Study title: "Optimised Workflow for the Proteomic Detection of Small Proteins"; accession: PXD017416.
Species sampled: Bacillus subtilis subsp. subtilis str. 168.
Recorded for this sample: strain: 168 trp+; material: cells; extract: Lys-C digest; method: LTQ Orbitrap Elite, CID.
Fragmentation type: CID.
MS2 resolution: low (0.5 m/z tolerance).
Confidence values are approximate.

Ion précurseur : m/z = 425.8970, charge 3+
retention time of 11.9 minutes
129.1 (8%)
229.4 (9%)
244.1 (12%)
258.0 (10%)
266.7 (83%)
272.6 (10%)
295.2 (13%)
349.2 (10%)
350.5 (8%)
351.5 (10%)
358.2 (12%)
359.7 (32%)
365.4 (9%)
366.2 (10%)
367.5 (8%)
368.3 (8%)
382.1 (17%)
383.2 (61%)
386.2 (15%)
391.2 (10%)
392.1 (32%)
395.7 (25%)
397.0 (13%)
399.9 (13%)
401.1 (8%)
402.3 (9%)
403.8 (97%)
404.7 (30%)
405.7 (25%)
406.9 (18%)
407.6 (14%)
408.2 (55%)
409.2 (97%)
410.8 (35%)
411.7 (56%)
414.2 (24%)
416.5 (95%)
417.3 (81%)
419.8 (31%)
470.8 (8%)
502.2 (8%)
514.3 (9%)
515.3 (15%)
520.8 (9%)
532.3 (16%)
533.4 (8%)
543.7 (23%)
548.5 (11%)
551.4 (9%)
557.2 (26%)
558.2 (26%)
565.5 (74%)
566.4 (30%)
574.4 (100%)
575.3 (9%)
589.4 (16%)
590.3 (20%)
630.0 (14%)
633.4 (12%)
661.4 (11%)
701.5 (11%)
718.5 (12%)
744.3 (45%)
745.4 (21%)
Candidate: (carb)-TARSVGEARASK - likely
Observed mass: 1274.669 Da
Interpreted peaks: 129.1 is y1-H2O, 266.7 is y5^2, 359.7 is y7^2, 408.2 is b8^2, 409.2 is y8^2, 419.8 is precursor-H2O^3, 532.3 is y5, 558.2 is b5, 565.5 is b11^2, 661.4 is y6, 718.5 is y7, 744.3 is b7, 745.4 is b7 iso1